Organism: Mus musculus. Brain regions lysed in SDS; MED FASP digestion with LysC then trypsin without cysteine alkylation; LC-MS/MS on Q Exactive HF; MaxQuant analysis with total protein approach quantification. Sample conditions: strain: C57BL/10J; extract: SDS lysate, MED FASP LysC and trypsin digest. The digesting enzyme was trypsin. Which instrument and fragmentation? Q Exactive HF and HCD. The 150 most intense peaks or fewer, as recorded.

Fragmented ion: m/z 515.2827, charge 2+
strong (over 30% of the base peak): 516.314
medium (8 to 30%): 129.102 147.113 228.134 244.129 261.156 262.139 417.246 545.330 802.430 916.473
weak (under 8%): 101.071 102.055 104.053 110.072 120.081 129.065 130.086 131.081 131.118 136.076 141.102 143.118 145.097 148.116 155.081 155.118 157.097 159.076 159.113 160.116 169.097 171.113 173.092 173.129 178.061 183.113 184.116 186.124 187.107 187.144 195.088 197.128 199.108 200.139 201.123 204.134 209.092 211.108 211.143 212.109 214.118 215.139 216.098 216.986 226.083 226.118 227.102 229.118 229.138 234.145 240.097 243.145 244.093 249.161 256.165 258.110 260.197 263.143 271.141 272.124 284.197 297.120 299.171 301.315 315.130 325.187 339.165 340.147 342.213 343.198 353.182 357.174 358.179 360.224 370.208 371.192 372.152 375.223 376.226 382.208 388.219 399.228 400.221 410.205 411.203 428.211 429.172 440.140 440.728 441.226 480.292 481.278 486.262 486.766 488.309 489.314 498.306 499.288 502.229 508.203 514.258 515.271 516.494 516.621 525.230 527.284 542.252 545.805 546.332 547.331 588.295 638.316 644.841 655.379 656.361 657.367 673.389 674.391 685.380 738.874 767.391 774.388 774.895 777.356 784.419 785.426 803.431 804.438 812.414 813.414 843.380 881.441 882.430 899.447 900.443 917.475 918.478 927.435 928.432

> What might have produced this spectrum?
LNEQGLLDK (99%)

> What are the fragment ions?
mz,ion
101.071,immonium Q
102.055,immonium E
129.102,y1-H2O
130.086,y1-NH3
147.113,y1
148.116,y1 iso1
200.139,a2
211.108,b2-NH3
212.109,b2-NH3 iso1
228.134,b2
229.138,b2 iso1
244.129,y2-H2O
262.139,y2
263.143,y2 iso1
284.197,int GLL
297.120,int EQG-H2O
299.171,int QGL
315.130,int EQG
339.165,b3-H2O
340.147,b3-NH3
357.174,b3
358.179,b3 iso1
372.152,int NEQ
375.223,y3
376.226,y3 iso1
428.211,int EQGL
429.172,int NEQG
488.309,y4
489.314,y4 iso1
514.258,a5
525.230,b5-NH3
542.252,b5
545.330,y5
546.332,y5 iso1
547.331,y5 iso2
638.316,b6-NH3
655.379,y6-H2O
656.361,y6-NH3
657.367,y6-NH3 iso1
673.389,y6
674.391,y6 iso1
784.419,y7-H2O
785.426,y7-H2O iso1
802.430,y7
803.431,y7 iso1
804.438,y7 iso2
899.447,y8-NH3
900.443,y8-NH3 iso1
916.473,y8
917.475,y8 iso1
918.478,y8 iso2

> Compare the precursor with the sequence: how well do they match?
Calculation gives m/z 515.2824, hence an error of +0.6 ppm.